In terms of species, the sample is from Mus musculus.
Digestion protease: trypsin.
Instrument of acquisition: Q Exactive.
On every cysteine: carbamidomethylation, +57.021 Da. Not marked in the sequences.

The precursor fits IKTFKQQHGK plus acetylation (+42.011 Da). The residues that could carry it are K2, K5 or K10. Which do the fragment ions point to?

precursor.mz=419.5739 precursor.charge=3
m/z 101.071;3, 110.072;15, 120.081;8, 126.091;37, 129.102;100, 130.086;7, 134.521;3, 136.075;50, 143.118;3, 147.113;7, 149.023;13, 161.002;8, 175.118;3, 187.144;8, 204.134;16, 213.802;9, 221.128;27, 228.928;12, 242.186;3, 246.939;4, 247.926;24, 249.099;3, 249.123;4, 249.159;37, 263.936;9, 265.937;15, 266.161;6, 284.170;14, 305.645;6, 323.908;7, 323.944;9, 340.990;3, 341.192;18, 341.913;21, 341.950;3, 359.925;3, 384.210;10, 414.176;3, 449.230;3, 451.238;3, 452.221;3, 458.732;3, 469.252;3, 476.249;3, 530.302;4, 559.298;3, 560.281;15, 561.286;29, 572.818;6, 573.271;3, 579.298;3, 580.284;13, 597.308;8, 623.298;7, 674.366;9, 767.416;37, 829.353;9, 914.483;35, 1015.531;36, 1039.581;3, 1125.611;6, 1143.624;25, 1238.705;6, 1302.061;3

There is a fit between y6 at 767.416, y7 at 914.483 and y8 at 1015.531 and K5, and none between y6 at 767.416, y7 at 914.483 and y8 at 1015.531 and K2. The modification must be on K5, not on K10, to fit y2 at 204.134, y3 at 341.192 and y5 at 597.308. The modification lies on K5, hence IKTFK[+42.0106]QQHGK.

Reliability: 99%
Assigned peaks: 101.071 immonium Q, 110.072 immonium H, 120.081 immonium F, 126.091 immonium K(ac)-NH3, 129.102 y1-H2O, 130.086 y1-NH3, 143.118 immonium K(ac), 147.113 y1, 204.134 y2, 242.186 b2, 341.192 y3, 384.210 y6(2+), 449.230 y7-NH3(2+), 451.238 y4-H2O, 452.221 y4-NH3, 469.252 y4, 580.284 y5-NH3, 597.308 y5, 767.416 y6, 914.483 y7, 1015.531 y8, 1125.611 y9-H2O, 1143.624 y9